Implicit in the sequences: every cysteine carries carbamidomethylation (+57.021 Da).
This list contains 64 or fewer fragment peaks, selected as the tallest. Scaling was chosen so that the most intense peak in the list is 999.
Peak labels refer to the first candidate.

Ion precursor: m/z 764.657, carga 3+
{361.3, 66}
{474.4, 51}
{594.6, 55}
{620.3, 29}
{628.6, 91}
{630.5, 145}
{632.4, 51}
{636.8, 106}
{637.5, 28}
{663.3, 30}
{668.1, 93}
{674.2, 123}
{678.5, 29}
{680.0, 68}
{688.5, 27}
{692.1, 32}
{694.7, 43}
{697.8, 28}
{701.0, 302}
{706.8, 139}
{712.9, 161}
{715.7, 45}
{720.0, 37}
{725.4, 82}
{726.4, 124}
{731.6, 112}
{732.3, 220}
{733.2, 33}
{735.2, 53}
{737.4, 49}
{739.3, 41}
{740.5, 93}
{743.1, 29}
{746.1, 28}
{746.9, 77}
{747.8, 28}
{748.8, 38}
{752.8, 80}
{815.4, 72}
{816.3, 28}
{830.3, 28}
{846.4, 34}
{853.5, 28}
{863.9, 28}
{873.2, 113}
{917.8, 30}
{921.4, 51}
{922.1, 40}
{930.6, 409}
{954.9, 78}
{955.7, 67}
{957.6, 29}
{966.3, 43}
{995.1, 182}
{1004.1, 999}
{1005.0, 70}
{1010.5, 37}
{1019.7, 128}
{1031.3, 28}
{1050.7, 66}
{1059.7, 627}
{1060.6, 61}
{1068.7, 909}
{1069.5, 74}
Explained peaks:
- 361.3: y3+
- 474.4: y4+
- 632.4: y6+
- 636.8: y11++
- 663.3: b6+
- 701.0: y12++
- 712.9: y18+++
- 732.3: prec-H3PO4+++
- 815.4: y14++
- 873.2: y15++
- 930.6: y16++
- 954.9: y17-H3PO4++
- 966.3: b17++
- 995.1: b18++ or y17-H2O++
- 1004.1: y17++
- 1010.5: b19-H3PO4++
- 1019.7: y18-H3PO4++
- 1059.7: b19++
- 1068.7: y18++
Proposed peptide: GVEFDDDLETEKS[Phospho]DGTIGER, 0.75; alternatively GVEFDDDLET[Phospho]EKSDGTIGER, 0.20; alternatively GVEFDDDLETEKSDGT[Phospho]IGER, 0.05

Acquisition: The sample was prepared from Arabidopsis thaliana. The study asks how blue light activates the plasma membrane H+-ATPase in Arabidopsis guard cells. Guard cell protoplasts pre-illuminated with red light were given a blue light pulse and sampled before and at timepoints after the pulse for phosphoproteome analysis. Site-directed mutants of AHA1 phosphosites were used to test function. Conditions of this sample: material: guard cell protoplasts; extract: phosphopeptides (HAMMOC enrichment). The proteins had been digested by trypsin. The measurements were made on LTQ Orbitrap. MS2 resolution: low (0.5 m/z tolerance).